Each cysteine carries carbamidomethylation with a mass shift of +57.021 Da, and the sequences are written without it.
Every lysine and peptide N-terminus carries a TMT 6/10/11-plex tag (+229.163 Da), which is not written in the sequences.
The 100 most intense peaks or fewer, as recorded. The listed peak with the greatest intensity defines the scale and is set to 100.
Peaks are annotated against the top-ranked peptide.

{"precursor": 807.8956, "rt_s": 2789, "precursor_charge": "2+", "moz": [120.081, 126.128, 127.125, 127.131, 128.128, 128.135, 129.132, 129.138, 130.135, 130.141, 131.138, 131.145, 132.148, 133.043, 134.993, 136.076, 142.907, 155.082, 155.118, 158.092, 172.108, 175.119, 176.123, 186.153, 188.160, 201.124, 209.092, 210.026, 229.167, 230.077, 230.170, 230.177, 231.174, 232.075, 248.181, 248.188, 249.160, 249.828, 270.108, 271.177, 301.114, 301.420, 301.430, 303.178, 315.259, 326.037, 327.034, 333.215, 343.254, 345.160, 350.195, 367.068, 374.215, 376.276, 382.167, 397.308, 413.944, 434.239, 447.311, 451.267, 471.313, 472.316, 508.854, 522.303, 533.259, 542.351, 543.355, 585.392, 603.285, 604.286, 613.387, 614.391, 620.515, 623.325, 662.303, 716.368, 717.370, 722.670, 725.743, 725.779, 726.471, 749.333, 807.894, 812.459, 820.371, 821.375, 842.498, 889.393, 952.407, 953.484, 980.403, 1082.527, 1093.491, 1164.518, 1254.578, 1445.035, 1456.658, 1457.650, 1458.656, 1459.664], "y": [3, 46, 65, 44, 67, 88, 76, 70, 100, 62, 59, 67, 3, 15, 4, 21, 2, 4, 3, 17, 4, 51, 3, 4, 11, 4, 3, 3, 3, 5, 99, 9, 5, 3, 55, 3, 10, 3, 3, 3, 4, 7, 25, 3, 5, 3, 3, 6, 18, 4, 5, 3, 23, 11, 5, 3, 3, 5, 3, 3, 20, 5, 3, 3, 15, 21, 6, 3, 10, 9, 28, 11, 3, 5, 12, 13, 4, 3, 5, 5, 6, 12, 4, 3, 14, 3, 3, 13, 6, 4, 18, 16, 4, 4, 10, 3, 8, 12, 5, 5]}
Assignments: reporter ion (126.13); reporter ion (127.13); reporter ion (127.13); reporter ion (128.13); reporter ion (128.14); reporter ion (129.13); reporter ion (129.14); reporter ion (130.14); reporter ion (130.14); reporter ion (131.14); reporter ion (131.15); reporter ion isotope (132.15); immonium C(cam) (133.04); immonium Y (136.08); y1-NH3 (158.09); y1 (175.12); y1 isotope (176.12); cleaved tag (230.17); cleaved tag isotope (231.17); y2-NH3 (271.18); a1 (333.22); int(ACI) (345.16); y3-NH3 (434.24); y3 (451.27); y4 (522.30); b3 (533.26); b4 (662.30); b5 (749.33); prec 2+ (807.89); b6 (820.37); b6 isotope (821.38); a7 (952.41); y8 (953.48); b7 (980.40); y9 (1082.53); b8 (1093.49); b9 (1164.52); y11 (1254.58)
Candidate sequences: {"MGDESACIAYIR": 0.99}
PTMs: only the fixed ones; Formula: C65[13C]4H112N17[15N]O22S2; Monoisotopic mass: 1613.7745 Da; Mass error: +1.4 ppm; Bond coverage: 9 of 11; Protein match: Calcium/calmodulin-dependent protein kinase type II subunit alpha (Camk2a, P11798); Position in protein: 422-433; Neutral mass: 1613.777 Da; Peptide ends: one end was not made by the enzyme

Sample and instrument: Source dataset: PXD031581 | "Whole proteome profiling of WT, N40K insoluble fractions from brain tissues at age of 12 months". The biological material was derived from Mus musculus. Sample details: run type: fraction series; material: hippocampus; time: 12 months of age; extract: RIPA-insoluble fraction (8 M urea, 2% SDS); tmt mix: wild type and N40K transgenic; fraction: 36. Proteins were digested with trypsin. Measured on Q Exactive HF (HCD).